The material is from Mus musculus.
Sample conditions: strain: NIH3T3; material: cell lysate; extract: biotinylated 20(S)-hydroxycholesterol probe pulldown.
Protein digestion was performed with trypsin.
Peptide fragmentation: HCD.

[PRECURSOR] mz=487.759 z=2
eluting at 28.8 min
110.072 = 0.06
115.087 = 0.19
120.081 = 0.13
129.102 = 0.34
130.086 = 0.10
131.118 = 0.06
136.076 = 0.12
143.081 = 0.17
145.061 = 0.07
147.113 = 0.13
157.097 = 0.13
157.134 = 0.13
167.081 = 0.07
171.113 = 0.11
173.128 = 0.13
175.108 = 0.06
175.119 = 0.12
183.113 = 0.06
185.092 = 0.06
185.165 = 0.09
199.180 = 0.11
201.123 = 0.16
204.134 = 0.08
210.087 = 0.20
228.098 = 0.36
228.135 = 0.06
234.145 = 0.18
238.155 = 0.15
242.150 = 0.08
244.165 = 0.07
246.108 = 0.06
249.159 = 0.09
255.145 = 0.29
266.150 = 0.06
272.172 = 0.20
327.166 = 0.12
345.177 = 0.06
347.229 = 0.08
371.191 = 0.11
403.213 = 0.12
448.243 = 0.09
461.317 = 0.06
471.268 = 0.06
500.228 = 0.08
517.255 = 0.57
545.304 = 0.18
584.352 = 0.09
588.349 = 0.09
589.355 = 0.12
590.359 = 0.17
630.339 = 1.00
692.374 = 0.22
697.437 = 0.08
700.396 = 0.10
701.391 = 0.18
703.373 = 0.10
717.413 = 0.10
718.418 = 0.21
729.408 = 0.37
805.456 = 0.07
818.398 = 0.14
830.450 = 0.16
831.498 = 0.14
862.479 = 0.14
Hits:
#1 [+43.0058]-TTVINMPR | 90%
Modifications: carbamylation on the N-terminus
Formula: C40H71N13O13S
Calculated mass: 973.5015 Da
Intensity explained: 38%
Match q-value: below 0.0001
Neutral mass: 973.503 Da
Annotation: b1 = 145.061 | y1 = 175.119 | b2-18 = 228.098 | b2 = 246.108 | y2-17 = 255.145 | y2 = 272.172 | b3-18 = 327.166 | b3 = 345.177 | y3 = 403.213 | y4-17 = 500.228 | y4 = 517.255 | y5 = 630.339 | y6 = 729.408 | y7 = 830.450